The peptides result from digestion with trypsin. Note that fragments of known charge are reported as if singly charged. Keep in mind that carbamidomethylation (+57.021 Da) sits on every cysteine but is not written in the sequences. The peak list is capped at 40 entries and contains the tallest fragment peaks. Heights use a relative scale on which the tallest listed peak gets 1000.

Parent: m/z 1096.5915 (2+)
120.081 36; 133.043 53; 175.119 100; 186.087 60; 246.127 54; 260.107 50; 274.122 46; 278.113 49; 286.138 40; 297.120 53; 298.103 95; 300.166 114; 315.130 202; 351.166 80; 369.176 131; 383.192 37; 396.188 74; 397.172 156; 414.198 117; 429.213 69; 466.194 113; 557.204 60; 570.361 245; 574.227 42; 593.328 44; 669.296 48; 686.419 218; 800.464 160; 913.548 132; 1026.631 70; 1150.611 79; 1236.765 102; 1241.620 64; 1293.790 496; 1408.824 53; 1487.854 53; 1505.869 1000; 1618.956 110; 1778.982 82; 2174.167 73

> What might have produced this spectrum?
QGEVCLPDGPLLLNPTSLLR
Confidence: secure, 99%

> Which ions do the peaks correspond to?
1505.869 is y_14 | 1293.790 is y_12 | 570.361 is y_10++ | 686.419 is y_6 | 315.130 is b_3 | 800.464 is y_7 | 397.172 is b_4-NH3 | 913.548 is y_8 | 414.198 is b_4 | 1618.956 is y_15 | 1236.765 is y_11 | 175.119 is y_1 | 298.103 is b_3-NH3 | 1778.982 is y_16 | 396.188 is b_4-H2O | 1026.631 is y_9 | 186.087 is b_2 | 557.204 is b_5-NH3 | 246.127 is internal CL-CO | 1408.824 is y_13 | 1487.854 is y_14-H2O | 133.043 is C(cam) immonium | 297.120 is b_3-H2O | 260.107 is internal VC | 274.122 is internal CL | 593.328 is internal PDGPLL | 574.227 is b_5 | 286.138 is internal GEV | 383.192 is internal LPDG

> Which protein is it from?
phosphatidate phosphatase (LOC118271232, A0A9R0DXL6, Spodoptera frugiperda), residues 842 to 861; number of other genes with the same peptide: 2.

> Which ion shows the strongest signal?
The peak at m/z 1505.869 is the ion y_14, which here means the last 14 residues (PDGPLLLNPTSLLR), charge 1+.

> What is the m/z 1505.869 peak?
What appears at m/z 1505.869 is y_14, namely the last 14 residues (PDGPLLLNPTSLLR), charge 1+.

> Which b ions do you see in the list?
b2, b3, b4 and b5.